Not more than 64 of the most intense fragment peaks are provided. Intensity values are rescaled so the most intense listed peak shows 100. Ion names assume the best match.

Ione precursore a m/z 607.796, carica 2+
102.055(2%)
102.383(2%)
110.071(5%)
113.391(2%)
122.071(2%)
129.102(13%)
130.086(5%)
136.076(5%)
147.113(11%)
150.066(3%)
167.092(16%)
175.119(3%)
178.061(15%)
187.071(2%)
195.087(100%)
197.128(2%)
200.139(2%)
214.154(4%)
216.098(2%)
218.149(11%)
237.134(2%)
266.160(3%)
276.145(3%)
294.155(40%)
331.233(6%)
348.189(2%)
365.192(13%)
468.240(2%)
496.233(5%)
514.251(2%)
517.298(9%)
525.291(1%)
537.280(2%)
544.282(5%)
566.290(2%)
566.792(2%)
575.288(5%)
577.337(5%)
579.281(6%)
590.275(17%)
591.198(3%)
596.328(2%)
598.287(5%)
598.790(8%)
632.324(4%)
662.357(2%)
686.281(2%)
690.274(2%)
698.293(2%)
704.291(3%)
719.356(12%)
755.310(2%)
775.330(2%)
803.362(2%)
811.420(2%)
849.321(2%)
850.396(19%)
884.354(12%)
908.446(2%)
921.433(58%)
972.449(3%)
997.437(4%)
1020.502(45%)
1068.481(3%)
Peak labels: y1 +K at 147.113; y2 +A at 218.149; y3 +I at 331.233; y5 +GE at 517.298; y6 +D at 632.324; y7 +S at 719.356; y8 +M at 850.396; y9 +A at 921.433; y10 +V at 1020.502; y11^2 +H at 579.281; b2 +GH at 195.087; b3 +V at 294.155; b4 +A at 365.192; b5 +M at 496.233; b7 +SD at 698.293; b8 +G at 755.310; b9 +E at 884.354; b10 +I at 997.437; b11 +A at 1068.481; y1-H2O at 129.102; y1-NH3 at 130.086; y2-H2O at 200.139; b3-H2O at 276.145; a2 at 167.092; a3 at 266.160; a5 at 468.240; prec-H2O^2 at 598.790; internal GE at 187.071; internal HV at 237.134; E immonium at 102.055; H immonium at 110.071
Proposed peptides:
* GHVAMSDGEIAK (confidence 99%)
Cleavages seen: 11 of 11 | Order taken from the database: none

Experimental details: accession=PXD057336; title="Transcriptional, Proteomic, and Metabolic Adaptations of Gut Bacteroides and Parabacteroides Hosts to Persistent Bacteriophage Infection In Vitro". Digestion of the proteins employed trypsin. MS/MS on Orbitrap Exploris 480, fragmentation by HCD.